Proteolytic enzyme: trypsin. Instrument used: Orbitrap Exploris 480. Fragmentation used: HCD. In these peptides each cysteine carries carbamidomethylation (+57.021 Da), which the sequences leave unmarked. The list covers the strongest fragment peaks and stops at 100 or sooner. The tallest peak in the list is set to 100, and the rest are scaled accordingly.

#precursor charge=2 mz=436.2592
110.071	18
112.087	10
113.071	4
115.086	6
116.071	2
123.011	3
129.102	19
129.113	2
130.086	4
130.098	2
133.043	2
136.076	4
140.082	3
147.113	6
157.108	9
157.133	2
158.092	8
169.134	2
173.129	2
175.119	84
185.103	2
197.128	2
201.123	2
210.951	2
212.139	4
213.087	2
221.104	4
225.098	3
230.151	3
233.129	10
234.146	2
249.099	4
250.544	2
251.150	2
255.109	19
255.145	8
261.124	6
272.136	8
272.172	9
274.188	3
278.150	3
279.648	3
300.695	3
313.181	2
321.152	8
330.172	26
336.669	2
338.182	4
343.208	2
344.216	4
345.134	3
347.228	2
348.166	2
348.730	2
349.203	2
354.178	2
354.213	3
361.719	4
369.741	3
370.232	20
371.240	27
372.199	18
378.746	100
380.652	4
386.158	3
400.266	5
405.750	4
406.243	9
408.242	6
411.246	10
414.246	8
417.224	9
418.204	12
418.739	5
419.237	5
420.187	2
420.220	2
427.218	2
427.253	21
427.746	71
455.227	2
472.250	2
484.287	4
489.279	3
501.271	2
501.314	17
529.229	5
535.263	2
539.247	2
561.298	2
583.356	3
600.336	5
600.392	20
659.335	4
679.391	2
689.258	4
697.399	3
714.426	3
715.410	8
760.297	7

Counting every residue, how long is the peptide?
Residue count: 7.

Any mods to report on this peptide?
No modifications to list.

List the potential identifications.
DRVTKPR
Confidence: secure, 99%

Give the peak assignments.
| m/z | ion |
|---|---|
| 378.746 | y6++ |
| 175.119 | y1 |
| 427.746 | prec-NH3++ |
| 427.253 | prec-H2O++ |
| 370.232 | y6-NH3++ |
| 255.109 | b2-NH3 |
| 501.314 | y4 |
| 112.087 | immonium R-NH3 |
| 157.108 | y1-H2O |
| 272.172 | y2 |
| 158.092 | y1-NH3 |
| 255.145 | y2-NH3 |
| 272.136 | b2 |
| 400.266 | y3 |
| 212.139 | int. TK-H2O |
| 484.287 | y4-NH3 |
| 300.695 | y5++ |
| 230.151 | int. TK |
| 583.356 | y5-NH3 |
| 697.399 | b6 |
| 369.741 | y6-H2O++ |
| 129.113 | immonium R |
| 455.227 | b4-NH3 |
| 349.203 | b6++ |
| 354.178 | b3-NH3 |
| 679.391 | b6-H2O |
| 472.250 | b4 |
| 173.129 | int. VT-CO |
| 343.208 | a3 |
| 201.123 | int. VT |